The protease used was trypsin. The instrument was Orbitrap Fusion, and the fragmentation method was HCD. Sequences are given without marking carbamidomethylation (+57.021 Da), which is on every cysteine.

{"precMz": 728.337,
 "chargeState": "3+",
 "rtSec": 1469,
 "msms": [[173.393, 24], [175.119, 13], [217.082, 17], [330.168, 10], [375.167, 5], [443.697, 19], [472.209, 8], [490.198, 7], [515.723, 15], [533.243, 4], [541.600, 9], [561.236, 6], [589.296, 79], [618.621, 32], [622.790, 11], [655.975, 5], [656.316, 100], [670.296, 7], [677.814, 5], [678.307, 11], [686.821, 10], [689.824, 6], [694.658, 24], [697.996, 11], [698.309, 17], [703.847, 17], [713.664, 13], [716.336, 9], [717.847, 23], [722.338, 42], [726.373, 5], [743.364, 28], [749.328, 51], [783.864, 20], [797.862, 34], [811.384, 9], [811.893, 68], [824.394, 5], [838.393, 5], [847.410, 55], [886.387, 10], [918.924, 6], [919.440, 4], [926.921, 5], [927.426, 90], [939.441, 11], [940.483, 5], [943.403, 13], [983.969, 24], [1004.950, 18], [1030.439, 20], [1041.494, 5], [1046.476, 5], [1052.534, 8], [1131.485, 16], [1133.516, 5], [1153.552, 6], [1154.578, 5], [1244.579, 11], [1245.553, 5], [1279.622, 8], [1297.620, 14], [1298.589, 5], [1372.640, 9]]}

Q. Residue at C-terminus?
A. R, that is, arginine.

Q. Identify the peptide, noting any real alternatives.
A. TDICAHLQLTSGHCPTTDR [99%]

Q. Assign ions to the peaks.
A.
175.119 → y1
217.082 → b2
330.168 → b3
375.167 → y6++
443.697 → y7++
472.209 → y8++
490.198 → b4
515.723 → y9++
533.243 → a5
561.236 → b5
589.296 → y5
618.621 → y16+++
622.790 → y11++
656.316 → y17+++
677.814 → y12-H2O++
678.307 → y12-NH3++
686.821 → y12++
694.658 → y18+++
717.847 → b13++
722.338 → precursor-H2O+++
743.364 → y13++
749.328 → y6
797.862 → b14++
811.384 → b7
811.893 → y14++
847.410 → y15++
886.387 → y7
918.924 → y16-NH3++
927.426 → y16++
939.441 → b8
943.403 → y8
983.969 → y17++
1004.950 → b18++
1030.439 → y9
1041.494 → y18++
1052.534 → b9
1131.485 → y10
1244.579 → y11
1279.622 → b12-H2O
1297.620 → b12
1372.640 → y12